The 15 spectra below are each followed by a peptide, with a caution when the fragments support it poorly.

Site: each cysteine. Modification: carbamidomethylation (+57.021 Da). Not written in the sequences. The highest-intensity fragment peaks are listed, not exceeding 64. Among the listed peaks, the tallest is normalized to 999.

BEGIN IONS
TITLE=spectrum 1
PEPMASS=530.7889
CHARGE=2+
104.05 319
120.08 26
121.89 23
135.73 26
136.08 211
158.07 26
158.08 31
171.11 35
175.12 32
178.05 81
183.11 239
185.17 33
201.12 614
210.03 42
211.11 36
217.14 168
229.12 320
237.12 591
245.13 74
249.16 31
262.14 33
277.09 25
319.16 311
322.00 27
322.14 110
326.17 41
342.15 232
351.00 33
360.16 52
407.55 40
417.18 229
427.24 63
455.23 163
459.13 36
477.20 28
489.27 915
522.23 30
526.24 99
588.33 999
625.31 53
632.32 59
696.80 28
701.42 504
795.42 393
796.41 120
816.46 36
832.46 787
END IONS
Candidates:
1. EVMLVGIGDK (prob. 0.99)
Matched peaks:
y2 262.14
y3 319.16
y5 489.27
y6 588.33
y7 701.42
y8 832.46
b2 229.12
b3 360.16
b2-H2O 211.11
b3-H2O 342.15
b4-H2O 455.23
a2 201.12
int GI 171.11
int ML-CO 217.14
int ML 245.13
imm. M 104.05

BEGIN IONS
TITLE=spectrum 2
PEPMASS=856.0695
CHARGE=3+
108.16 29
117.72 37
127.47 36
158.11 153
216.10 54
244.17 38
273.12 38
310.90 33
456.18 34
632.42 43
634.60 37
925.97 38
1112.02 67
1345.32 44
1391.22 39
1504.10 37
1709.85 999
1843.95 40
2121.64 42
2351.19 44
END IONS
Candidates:
1. TNGAENETLTLAEYHEQEEIFK (prob. 0.60)
2. another sequence or form (prob. 0.40)
Matched peaks:
y15^2+ 925.97
y18^2+ 1112.02
b2 216.10
b3 273.12
b5-NH3 456.18

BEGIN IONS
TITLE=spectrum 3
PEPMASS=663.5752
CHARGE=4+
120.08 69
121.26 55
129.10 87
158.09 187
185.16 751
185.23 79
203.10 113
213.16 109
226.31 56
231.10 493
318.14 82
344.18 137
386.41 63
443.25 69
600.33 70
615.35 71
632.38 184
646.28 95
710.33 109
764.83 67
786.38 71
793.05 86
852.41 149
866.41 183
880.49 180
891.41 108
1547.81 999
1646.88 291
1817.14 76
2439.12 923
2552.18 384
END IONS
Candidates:
1. VIETNRENDKQETWM(ox)LMELQK (prob. 0.35)
2. VIETNRENDKQETWMLM(ox)ELQK (prob. 0.25)
3. another sequence or form (prob. 0.40)
Matched peaks for the first candidate:
y19 2439.12
y20 2552.18
b2 213.16
b4 443.25
b19^3+ 793.05
y1-H2O 129.10
a2 185.16
int IET 344.18

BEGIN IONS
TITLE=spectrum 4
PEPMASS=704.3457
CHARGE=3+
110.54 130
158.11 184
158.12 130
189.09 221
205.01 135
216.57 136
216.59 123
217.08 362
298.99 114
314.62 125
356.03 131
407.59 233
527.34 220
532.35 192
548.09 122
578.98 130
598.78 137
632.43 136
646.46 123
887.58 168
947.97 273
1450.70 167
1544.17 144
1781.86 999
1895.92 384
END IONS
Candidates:
1. SELSYLAHNLCEIDKYR (prob. 0.60)
2. another sequence or form (prob. 0.40)
Matched peaks:
y14 1781.86
y15^2+ 947.97
b2 217.08
a2 189.09

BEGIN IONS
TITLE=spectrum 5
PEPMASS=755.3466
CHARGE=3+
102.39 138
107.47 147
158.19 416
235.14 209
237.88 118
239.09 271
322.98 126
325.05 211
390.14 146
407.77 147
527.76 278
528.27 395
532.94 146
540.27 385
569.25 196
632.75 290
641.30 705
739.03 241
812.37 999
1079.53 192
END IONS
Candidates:
1. VYSTSSSAGSGGGSPAVGSVCYAR (prob. 0.60)
2. another sequence or form (prob. 0.40)
Matched peaks:
y4 569.25
y7 812.37
y10 1079.53
y10^2+ 540.27
a2 235.14

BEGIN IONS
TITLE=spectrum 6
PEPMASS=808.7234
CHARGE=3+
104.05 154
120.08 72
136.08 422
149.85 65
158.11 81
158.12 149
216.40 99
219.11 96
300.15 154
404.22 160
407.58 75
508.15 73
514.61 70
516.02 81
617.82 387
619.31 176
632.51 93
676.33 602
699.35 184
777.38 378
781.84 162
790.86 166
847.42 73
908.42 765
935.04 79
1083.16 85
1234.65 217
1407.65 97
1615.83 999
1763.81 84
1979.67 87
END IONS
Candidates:
1. GELFVGQLPSEEMVMTGSQGATR (prob. 0.90)
Matched peaks:
y4 404.22
y6 619.31
y7 676.33
y8 777.38
y9 908.42
y15^2+ 790.86
b3 300.15
y15-H2O^2+ 781.84
imm. M 104.05
imm. F 120.08

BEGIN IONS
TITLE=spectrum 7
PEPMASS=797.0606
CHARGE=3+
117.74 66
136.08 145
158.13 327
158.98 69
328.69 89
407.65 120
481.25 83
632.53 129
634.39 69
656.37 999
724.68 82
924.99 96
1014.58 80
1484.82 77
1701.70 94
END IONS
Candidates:
1. YGFLGGSQYSGSLESSIPVDVAR (prob. 0.60)
2. another sequence or form (prob. 0.40)
Matched peaks:
y6 656.37
y6^2+ 328.69
b4 481.25
imm. Y 136.08

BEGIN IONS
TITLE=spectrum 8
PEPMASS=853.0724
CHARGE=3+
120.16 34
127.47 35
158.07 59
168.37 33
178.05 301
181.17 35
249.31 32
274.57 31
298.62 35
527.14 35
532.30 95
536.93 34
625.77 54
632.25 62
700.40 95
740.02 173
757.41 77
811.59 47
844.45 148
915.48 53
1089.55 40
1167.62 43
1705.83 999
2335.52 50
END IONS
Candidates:
1. ECVAPHMADIGSVTSSASGPAQSVAK (prob. 0.60)
2. another sequence or form (prob. 0.40)
Matched peaks:
y5 532.30
y7 700.40
y8 757.41
y9 844.45
y10 915.48
y12 1089.55
b12-H2O^2+ 625.77

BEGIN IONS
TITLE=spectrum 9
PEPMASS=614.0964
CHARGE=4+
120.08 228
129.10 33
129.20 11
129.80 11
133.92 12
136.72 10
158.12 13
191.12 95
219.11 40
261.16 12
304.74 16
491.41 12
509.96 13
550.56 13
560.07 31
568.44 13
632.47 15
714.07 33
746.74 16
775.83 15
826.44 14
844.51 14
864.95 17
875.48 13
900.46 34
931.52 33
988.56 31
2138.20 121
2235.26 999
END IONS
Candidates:
1. FAPPLVIKEDELRESIEIINK (prob. 0.60)
2. another sequence or form (prob. 0.40)
Matched peaks:
y2 261.16
y18 2138.20
y19 2235.26
b2 219.11
y1-H2O 129.10
a2 191.12
imm. F 120.08

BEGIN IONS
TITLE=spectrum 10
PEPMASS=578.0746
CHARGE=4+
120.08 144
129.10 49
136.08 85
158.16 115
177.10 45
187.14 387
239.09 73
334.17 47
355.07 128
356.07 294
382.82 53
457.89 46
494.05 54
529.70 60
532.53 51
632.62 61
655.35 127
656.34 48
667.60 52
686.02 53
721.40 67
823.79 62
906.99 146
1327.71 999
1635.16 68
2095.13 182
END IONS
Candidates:
1. TLGPKPFQLPFRPQDDLLAR (prob. 0.60)
2. another sequence or form (prob. 0.40)
Matched peaks:
y11 1327.71
y15^2+ 906.99
y18 2095.13
y11-H2O^2+ 655.35
a2 187.14
imm. F 120.08

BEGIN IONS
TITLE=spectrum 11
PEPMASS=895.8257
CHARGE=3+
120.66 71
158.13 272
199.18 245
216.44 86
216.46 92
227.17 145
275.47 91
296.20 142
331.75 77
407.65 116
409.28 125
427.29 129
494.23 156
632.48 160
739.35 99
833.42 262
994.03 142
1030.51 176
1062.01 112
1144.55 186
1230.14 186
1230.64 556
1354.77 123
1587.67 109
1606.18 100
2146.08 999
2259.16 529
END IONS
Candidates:
1. ILSLICNSSSEKPTVQQLQILWK (prob. 0.60)
2. another sequence or form (prob. 0.40)
Matched peaks:
y18 2146.08
y19 2259.16
y21^2+ 1230.14
b2 227.17
b4 427.29
b3-H2O 296.20
b4-H2O 409.28
a2 199.18

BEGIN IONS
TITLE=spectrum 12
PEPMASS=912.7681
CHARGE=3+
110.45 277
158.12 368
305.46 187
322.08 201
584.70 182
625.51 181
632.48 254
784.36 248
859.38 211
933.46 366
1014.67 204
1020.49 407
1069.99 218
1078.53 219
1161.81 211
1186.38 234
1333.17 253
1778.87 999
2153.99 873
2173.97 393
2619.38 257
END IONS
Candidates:
1. (pyro)-QIAESANSSSPQSSAGGKPAMSYASALR (prob. 0.60)
2. another sequence or form (prob. 0.40)
Matched peaks:
y18 1778.87
y19^2+ 933.46
y21^2+ 1020.49
y22 2153.99
b8 784.36

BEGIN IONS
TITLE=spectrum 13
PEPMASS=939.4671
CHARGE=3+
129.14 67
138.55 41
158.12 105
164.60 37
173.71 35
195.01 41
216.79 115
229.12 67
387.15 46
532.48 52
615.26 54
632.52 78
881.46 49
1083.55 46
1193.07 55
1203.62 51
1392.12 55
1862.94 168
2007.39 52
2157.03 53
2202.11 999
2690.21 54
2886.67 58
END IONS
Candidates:
1. VEEQEPELTSTPNFVVEVIKNDDGK (prob. 0.60)
2. another sequence or form (prob. 0.40)
Matched peaks:
y16^2+ 881.46
y17 1862.94
y20 2202.11
b2 229.12
b5 615.26
int EEQ 387.15

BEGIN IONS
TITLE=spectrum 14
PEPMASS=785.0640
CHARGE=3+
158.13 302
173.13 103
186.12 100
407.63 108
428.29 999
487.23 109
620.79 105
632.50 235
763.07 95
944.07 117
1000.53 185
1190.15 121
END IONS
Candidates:
1. NVCLPPEMEVALTEDQVPALK (prob. 0.60)
2. another sequence or form (prob. 0.40)
Matched peaks:
y4 428.29
y9 1000.53
b4 487.23
a2 186.12

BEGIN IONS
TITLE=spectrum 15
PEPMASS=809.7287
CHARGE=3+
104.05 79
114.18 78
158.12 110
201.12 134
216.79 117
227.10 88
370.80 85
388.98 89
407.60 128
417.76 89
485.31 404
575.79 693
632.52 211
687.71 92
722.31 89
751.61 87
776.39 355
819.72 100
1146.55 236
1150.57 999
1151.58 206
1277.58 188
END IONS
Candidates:
1. DIAEPHIPCLMPEYFEPQIK (prob. 0.60)
2. another sequence or form (prob. 0.40)
Matched peaks:
y4 485.31
y9 1150.57
y9^2+ 575.79
b7 776.39
b10 1146.55
b11 1277.58
a2 201.12
imm. M 104.05

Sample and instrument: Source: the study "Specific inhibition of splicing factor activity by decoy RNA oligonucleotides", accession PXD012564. Species: Homo sapiens. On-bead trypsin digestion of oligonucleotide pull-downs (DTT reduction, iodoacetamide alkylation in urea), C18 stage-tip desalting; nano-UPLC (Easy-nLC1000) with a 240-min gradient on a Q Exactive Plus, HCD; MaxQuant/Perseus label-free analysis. Proteins were subjected to digestion with trypsin. Multiply charged fragments may be listed at their singly charged m/z, since the data were charge-deconvoluted.